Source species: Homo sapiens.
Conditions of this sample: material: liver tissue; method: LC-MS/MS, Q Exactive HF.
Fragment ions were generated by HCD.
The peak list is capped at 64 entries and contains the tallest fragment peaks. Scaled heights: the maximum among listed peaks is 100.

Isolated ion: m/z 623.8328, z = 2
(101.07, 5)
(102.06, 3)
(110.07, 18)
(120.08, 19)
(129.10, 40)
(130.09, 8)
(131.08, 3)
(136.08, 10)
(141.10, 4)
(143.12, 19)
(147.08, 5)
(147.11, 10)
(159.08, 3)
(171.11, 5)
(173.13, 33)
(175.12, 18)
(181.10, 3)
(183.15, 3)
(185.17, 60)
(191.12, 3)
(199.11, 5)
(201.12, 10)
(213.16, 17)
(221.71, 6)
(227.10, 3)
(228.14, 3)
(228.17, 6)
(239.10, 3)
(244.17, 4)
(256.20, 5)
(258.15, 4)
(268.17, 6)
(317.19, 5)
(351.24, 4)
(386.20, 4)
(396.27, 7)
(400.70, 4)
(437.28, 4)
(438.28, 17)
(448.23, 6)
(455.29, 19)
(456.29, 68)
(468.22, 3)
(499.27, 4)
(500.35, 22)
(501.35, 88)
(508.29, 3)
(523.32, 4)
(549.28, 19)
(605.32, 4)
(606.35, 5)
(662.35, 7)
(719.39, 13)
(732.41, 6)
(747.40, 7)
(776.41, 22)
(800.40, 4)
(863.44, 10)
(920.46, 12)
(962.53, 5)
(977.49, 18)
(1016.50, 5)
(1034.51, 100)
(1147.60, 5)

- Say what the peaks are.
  {"y1": 175.12, "y3": 317.19, "y4": 448.23, "y5": 549.28, "y7": 719.39, "y8": 776.41, "y9": 863.44, "y10": 920.46, "y11": 977.49, "y12": 1034.51, "y13": 1147.60, "b2": 213.16, "y12-H2O": 1016.50, "a2": 185.17, "int. LGG": 228.14}

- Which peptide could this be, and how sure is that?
  VLGGGSGGITMAAR
Conf.: 0.99

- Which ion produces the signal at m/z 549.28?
  For m/z 549.28, the assignment is y5: the last 5 residues (TMAAR), charge 1+.

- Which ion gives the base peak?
  Peak at m/z 1034.51, assigned y12: the last 12 residues (GGGSGGITMAAR), charge 1+.

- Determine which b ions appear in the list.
  b2.